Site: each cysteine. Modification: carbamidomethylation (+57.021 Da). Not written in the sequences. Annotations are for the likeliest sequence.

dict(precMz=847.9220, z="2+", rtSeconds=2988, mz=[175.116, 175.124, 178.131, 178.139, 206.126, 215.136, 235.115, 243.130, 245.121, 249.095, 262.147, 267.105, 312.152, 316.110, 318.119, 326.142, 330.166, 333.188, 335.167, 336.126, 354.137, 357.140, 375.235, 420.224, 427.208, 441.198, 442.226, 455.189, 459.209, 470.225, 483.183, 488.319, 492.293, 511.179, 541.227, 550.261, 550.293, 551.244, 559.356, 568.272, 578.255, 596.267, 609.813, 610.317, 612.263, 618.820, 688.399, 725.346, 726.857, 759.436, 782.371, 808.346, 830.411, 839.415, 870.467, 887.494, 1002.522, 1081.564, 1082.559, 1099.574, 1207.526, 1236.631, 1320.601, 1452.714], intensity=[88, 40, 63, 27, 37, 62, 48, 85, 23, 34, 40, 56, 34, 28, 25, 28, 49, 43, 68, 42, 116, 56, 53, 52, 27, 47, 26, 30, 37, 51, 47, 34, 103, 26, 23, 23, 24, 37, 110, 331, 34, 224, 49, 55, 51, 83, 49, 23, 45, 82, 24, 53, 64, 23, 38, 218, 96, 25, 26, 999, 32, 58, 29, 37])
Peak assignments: 175.116 = y1 | 262.147 = y2 | 375.235 = y3 | 488.319 = y4 | 559.356 = y5 | 688.399 = y6 | 759.436 = y7 | 887.494 = y8 | 1002.522 = y9 | 1099.574 = y10 | 550.293 = y10++ | 1236.631 = y11 | 618.820 = y11++ | 1452.714 = y13 | 726.857 = y13++ | 330.166 = b3 | 459.209 = b4 | 596.267 = b5 | 808.346 = b7 | 1207.526 = b11 | 1320.601 = b12 | 245.121 = y2-NH3 | 870.467 = y8-NH3 | 1081.564 = y10-H2O | 609.813 = y11-H2O++ | 782.371 = y14-H2O++ | 312.152 = b3-H2O | 441.198 = b4-H2O | 578.255 = b5-H2O | 568.272 = a5 | 839.415 = prec-NH3++ | 483.183 = ESEH internal | 541.227 = PDQAQ[Deamidated] internal | 612.263 = PDQAQ[Deamidated]A internal | 610.317 = y11-H2O++ isotope | 1082.559 = y10-H2O isotope
Rank 1: LESEHPDQAQ[Deamidated]AILSR, probability 0.99
Mods: deamidation on Q10
Formula: C71H115N21O27
Calculated monoisotopic mass: 1693.8271 Da
Share of listed intensity explained: 71%
Protein's organism: Homo sapiens
Observed mass: 1693.829 Da
Order not fixed by the main ion series: L1-E2

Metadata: The origin of the sample is Homo sapiens. Conditions of this sample: clinical group: histologically normal; time: fetal; material: brain; extract: basic reversed-phase peptide fractionation; method: basic reversed-phase fractionation, LTQ Orbitrap Elite; fraction: 10. Protein cleavage by trypsin. MS/MS fragmentation: HCD.